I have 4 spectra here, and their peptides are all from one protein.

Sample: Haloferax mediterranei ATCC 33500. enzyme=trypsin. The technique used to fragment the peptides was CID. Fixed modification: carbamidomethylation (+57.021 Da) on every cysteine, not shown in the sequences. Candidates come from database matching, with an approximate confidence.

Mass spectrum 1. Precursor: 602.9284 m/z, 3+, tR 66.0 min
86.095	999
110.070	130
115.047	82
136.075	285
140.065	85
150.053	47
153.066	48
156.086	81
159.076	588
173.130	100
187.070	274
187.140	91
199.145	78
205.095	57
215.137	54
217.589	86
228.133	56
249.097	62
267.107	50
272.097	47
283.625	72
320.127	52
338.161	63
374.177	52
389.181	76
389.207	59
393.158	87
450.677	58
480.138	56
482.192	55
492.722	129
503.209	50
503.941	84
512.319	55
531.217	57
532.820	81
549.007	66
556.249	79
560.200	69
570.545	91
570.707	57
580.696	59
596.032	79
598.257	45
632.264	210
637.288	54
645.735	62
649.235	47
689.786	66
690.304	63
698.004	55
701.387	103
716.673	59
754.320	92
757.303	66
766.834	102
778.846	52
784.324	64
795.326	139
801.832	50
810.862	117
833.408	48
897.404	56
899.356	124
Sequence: DAIEHAM[Oxidation]DLYEEHFA (prob. 99%)
Annotated peaks: 86.095 imm L/I, 110.070 imm H, 136.075 imm Y, 159.076 a2, 187.070 b2, 249.097 EH-H2O internal, 267.107 EH internal, 374.177 y3, 503.209 y8-H2O^2, 632.264 y5, 637.288 b6, 689.786 y11^2, 784.324 b7, 795.326 y6, 801.832 y13-H2O^2, 899.356 b8

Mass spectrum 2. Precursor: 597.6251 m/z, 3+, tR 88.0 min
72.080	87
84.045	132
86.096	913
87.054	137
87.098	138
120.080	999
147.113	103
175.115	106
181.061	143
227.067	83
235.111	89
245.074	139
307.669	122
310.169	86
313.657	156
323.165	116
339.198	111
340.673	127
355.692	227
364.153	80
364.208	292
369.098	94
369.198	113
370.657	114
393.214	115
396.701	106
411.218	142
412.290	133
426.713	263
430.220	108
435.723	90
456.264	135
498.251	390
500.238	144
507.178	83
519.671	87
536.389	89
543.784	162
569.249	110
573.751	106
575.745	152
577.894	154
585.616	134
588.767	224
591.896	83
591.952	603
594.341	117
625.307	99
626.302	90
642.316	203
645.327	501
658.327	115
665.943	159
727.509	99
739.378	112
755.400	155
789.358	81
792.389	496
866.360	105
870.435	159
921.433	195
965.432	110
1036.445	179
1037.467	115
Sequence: QLRDEIDEFFSTYK (prob. 99%)
Annotated peaks: 84.045 imm E-H2O, 86.096 imm L/I, 87.098 imm L/I isotope, 120.080 imm F, 147.113 y1, 227.067 DE-H2O internal, 245.074 DE internal, 323.165 y5^2, 369.198 b6-H2O^2, 393.214 y3-H2O, 396.701 y6^2, 411.218 y3, 426.713 b7-H2O^2, 435.723 b7^2, 498.251 y4, 500.238 b8^2, 591.952 p-NH3^3, 642.316 b5, 645.327 y5, 755.400 b6, 792.389 y6, 870.435 b7, 921.433 y7, 1036.445 y8

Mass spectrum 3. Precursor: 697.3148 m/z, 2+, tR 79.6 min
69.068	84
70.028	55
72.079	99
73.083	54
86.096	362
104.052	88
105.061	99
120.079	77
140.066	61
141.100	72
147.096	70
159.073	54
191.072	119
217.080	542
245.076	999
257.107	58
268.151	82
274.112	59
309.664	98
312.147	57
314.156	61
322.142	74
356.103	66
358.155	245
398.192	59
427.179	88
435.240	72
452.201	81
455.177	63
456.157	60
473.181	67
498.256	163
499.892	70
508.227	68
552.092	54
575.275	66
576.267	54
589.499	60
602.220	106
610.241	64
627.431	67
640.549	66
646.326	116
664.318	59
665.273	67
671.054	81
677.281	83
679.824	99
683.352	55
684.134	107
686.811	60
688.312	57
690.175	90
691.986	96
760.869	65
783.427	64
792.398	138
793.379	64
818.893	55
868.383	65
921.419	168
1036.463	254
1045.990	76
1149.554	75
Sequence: DEIDEFFSTYK (prob. 99%)
Annotated peaks: 86.096 imm L/I, 120.079 imm F, 217.080 a2, 245.076 b2, 314.156 y5-H2O^2, 358.155 b3, 455.177 b4-H2O, 473.181 b4, 498.256 y4, 575.275 y9^2, 602.220 b5, 688.312 p-H2O^2, 792.398 y6, 921.419 y7, 1036.463 y8, 1149.554 y9

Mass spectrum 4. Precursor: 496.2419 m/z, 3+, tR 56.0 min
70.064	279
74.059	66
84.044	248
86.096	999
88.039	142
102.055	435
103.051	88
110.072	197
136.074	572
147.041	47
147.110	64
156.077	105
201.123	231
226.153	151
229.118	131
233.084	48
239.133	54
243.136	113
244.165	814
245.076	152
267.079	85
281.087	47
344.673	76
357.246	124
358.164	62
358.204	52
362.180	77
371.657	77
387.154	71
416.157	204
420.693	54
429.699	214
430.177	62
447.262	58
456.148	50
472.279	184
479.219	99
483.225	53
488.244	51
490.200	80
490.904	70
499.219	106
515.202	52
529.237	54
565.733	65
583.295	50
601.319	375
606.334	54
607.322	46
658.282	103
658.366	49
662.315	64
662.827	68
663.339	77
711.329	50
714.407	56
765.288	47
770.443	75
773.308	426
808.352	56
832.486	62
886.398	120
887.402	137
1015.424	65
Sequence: YDHIEDLEDIPK (prob. 99%)
Annotated peaks: 70.064 imm P, 84.044 imm E-H2O, 86.096 imm L/I, 88.039 imm D, 102.055 imm E, 110.072 imm H, 136.074 imm Y, 147.110 y1, 201.123 DL-CO internal, 226.153 y2-H2O, 229.118 DL internal, 244.165 y2, 245.076 ED internal, 357.246 y3, 387.154 b6^2, 416.157 b3, 472.279 y4, 499.219 b8-H2O^2, 529.237 b4, 565.733 b9^2, 601.319 y5, 658.282 b5, 662.315 y11^2, 714.407 y6, 773.308 b6, 886.398 b7, 1015.424 b8

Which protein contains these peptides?
Inorganic pyrophosphatase (ppa, I3R2F0).

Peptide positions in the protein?
YDHIEDLEDIPK (117-128), QLRDEIDEFFSTYK (129-142), DEIDEFFSTYK (132-142), DAIEHAMDLYEEHFA (163-177).

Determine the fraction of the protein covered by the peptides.
41 of 177 residues; coverage 23%.